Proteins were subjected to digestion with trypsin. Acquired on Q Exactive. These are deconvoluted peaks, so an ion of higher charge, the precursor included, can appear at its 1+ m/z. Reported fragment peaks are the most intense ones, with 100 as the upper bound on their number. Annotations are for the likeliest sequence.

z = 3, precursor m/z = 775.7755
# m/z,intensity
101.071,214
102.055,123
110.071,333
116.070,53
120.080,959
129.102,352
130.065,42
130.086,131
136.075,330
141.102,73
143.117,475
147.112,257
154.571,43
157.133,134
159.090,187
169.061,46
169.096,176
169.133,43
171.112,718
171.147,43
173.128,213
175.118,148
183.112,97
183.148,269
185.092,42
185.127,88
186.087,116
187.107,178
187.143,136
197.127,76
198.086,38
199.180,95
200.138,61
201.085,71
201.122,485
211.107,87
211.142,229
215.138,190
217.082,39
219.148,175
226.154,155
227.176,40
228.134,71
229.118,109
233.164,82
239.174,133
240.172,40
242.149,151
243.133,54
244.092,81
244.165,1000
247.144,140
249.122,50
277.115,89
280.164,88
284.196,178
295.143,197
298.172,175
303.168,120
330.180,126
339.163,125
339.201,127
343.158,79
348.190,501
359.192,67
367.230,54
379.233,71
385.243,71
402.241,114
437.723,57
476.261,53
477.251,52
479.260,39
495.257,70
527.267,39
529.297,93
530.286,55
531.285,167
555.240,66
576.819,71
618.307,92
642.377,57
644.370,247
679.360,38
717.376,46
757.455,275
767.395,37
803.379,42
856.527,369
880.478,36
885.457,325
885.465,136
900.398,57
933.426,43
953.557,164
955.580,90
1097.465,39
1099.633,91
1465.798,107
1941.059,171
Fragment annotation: Q immonium at 101.071 | H immonium at 110.071 | y1-H2O at 129.102 | y1-NH3 at 130.086 | a2 at 143.117 | y1 at 147.112 | b2 at 171.112 | y2-H2O at 226.154 | y2 at 244.165 | b3 at 284.196 | internal PLQ at 339.201 | y3 at 359.192 | b4-H2O at 367.230 | b4 at 385.243 | internal PLQH at 476.261 | y6 at 642.377 | y18 at 1941.059
Assignment: VALTPLQHPSVDLAIQGLIDPK
Probability: 0.90
PTMs: none
Monoisotopic mass: 2324.3104 Da
Intensity explained: 29%
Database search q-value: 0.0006
Order taken from the database: V1-A2, P5-Q16, G17-I19